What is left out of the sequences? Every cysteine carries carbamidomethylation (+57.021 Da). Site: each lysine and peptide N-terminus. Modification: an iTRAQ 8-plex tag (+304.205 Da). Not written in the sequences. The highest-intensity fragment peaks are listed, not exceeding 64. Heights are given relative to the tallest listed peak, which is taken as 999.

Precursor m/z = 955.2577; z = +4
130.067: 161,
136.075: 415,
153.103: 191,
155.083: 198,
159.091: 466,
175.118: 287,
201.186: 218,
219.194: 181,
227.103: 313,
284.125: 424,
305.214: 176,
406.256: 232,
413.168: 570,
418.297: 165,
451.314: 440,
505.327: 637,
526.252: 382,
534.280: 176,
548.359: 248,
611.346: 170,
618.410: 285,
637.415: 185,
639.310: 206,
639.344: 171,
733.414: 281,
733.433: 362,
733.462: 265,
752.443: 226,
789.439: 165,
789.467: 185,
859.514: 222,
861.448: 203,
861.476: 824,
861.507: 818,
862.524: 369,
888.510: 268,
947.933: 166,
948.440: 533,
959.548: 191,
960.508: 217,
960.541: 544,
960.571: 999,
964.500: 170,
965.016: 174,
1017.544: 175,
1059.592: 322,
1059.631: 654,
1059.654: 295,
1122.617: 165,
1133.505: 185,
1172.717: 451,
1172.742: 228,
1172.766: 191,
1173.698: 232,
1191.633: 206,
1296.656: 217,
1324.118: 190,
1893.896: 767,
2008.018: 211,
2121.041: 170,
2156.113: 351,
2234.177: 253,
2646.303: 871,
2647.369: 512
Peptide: TVLDQVVLPGEELLLPEQEDAEGPGGTGERPLR (probable)
Precursor mass error: -0.9 ppm
Explained intensity: 38%
Backbone bonds with an ion: 13 of 32
Organism: Felis catus
Peak identities: 960.571 is b6; 2646.303 is y25; 861.507 is b5; 1059.631 is b7; 505.327 is b2; 413.168 is PGEE internal; 1172.717 is b8; 284.125 is PGE internal; 526.252 is PGEEL internal; 733.433 is b4; 175.118 is y1; 618.410 is b3; 2234.177 is y21; 406.256 is b1; 1296.656 is y13; 305.214 is tag ion; 2121.041 is y20; 947.933 is y18++

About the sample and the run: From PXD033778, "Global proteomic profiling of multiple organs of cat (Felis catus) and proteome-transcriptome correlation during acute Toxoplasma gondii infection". The origin of the sample is Felis catus. Sample details: time: 7 days post-infection. Digestion of the proteins employed trypsin. MS/MS acquired on TripleTOF 5600.